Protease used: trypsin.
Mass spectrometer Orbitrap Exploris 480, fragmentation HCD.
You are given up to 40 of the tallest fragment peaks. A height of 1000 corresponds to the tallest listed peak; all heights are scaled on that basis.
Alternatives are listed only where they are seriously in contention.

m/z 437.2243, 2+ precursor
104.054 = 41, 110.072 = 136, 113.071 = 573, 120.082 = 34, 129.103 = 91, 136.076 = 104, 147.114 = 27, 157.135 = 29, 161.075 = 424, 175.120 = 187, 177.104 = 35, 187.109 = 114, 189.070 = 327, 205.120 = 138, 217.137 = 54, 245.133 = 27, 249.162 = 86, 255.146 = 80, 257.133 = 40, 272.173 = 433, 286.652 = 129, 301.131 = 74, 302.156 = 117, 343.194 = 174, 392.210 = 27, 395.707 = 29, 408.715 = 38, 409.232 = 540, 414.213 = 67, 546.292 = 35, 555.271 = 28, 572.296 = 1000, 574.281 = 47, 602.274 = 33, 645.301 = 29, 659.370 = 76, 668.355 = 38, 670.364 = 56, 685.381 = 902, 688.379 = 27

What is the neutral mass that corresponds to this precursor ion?
Multiplying (m/z − 1.00728) by 2 gives a neutral mass of 872.434 Da.

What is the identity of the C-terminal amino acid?
That is arginine (R).

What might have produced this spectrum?
GMLYHPR (high, 99%)

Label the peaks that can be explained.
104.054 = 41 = imm M, 110.072 = 136 = imm H, 113.071 = 573 = none, 120.082 = 34 = none, 129.103 = 91 = none, 136.076 = 104 = imm Y, 147.114 = 27 = none, 157.135 = 29 = none, 161.075 = 424 = a2, 175.120 = 187 = y1, 177.104 = 35 = none, 187.109 = 114 = none, 189.070 = 327 = b2, 205.120 = 138 = none, 217.137 = 54 = internal-ML-CO, 245.133 = 27 = internal-ML, 249.162 = 86 = none, 255.146 = 80 = y2-NH3, 257.133 = 40 = none, 272.173 = 433 = y2, 286.652 = 129 = y4++, 301.131 = 74 = internal-YH, 302.156 = 117 = b3, 343.194 = 174 = y5++, 392.210 = 27 = y3-NH3, 395.707 = 29 = none, 408.715 = 38 = y6++, 409.232 = 540 = y3, 414.213 = 67 = internal-LYH, 546.292 = 35 = none, 555.271 = 28 = y4-NH3, 572.296 = 1000 = y4, 574.281 = 47 = a5, 602.274 = 33 = b5, 645.301 = 29 = none, 659.370 = 76 = none, 668.355 = 38 = y5-NH3, 670.364 = 56 = none, 685.381 = 902 = y5, 688.379 = 27 = none